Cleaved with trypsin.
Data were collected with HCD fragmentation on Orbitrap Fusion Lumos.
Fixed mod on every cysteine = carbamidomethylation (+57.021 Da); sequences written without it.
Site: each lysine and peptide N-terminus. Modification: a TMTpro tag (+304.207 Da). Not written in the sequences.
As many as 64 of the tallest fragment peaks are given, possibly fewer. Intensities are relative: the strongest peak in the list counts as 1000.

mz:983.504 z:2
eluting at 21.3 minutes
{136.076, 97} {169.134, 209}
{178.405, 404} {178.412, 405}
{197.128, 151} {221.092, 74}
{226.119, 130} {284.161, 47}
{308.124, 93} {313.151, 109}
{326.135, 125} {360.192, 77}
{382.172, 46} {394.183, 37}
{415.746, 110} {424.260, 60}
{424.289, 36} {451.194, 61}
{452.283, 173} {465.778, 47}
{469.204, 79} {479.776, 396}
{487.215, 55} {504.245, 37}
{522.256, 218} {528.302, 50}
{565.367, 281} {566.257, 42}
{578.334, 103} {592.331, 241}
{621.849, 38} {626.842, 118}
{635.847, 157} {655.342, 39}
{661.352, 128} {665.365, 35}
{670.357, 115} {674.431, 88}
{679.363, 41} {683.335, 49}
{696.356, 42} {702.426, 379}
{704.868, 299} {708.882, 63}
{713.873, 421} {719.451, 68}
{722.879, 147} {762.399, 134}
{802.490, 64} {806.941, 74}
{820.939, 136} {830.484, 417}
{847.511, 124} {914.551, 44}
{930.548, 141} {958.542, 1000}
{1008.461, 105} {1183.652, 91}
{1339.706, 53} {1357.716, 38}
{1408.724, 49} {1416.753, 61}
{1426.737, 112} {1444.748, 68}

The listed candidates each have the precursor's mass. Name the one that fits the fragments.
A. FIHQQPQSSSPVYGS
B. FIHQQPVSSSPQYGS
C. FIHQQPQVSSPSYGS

It is A, FIHQQPQSSSPVYGS. b and y ion matches: 16 for A, 8 for B and 10 for C.

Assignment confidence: 0.99
Peaks accounted for:
136.076  immonium Y
169.134  internal PV-CO
197.128  internal PV
221.092  internal YG
226.119  internal QP
284.161  internal SPV
308.124  y3-H2O
313.151  internal PQS
326.135  y3
360.192  internal PVY
394.183  internal HQQ
424.289  a1
452.283  b1
487.215  internal PQSSS
504.245  y5-H2O
522.256  y5
565.367  b2
592.331  b7²⁺
626.842  b8-H2O²⁺
635.847  b8²⁺
670.357  b9-H2O²⁺
674.431  a3
679.363  b9²⁺
702.426  b3
713.873  b10-H2O²⁺
722.879  b10²⁺
762.399  b11-H2O²⁺
802.490  a4
820.939  b12²⁺
830.484  b4
930.548  a5
958.542  b5
1008.461  y10
1183.652  b7
1339.706  b9-H2O
1357.716  b9
1416.753  a10
1426.737  b10-H2O
1444.748  b10